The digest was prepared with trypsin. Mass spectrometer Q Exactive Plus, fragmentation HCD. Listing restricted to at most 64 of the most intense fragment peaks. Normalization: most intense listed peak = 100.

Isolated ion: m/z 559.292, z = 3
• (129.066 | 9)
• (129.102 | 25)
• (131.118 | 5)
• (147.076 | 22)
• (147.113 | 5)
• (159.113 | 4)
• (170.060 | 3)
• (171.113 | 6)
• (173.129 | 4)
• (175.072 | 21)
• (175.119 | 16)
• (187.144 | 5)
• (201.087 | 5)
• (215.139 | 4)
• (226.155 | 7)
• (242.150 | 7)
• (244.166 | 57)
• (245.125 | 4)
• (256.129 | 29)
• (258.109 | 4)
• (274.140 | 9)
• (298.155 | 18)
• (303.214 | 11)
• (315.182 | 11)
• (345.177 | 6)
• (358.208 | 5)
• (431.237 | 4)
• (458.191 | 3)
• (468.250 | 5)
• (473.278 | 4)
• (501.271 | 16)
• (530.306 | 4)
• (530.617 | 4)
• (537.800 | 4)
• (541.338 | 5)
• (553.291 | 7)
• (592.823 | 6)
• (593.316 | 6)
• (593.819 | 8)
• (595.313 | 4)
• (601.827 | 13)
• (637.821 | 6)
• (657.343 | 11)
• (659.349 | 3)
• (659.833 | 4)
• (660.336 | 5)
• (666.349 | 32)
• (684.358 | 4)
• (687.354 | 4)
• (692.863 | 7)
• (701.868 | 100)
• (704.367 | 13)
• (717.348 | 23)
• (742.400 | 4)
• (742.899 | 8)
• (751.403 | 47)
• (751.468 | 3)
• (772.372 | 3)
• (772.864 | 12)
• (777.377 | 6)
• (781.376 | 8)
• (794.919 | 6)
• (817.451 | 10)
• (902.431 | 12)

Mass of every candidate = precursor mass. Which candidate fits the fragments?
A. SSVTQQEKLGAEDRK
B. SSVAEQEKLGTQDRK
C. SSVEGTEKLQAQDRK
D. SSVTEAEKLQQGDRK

B fits best. Matched b and y ions stand at 8 for A, 14 for B, 7 for C and 7 for D.

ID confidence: 99%
Labelled peaks:
129.102,y1-H2O
147.076,a2
147.113,y1
171.113,int(VA)
175.072,b2
201.087,int(AE)
256.129,b3-H2O
258.109,int(EQ)
274.140,b3
303.214,y2
345.177,b4
458.191,int(AEQE)
468.250,y12^3+
473.278,y8^2+
501.271,y13^3+
537.800,y9^2+
553.291,precursor-H2O^3+
592.823,y10-H2O^2+
593.316,y10-NH3^2+
593.819,y10-NH3^2+ isotope
601.827,y10^2+
657.343,y11-H2O^2+
666.349,y11^2+
692.863,y12-H2O^2+
701.868,y12^2+
704.367,y6
742.400,y13-H2O^2+
751.403,y13^2+
794.919,y14^2+
817.451,y7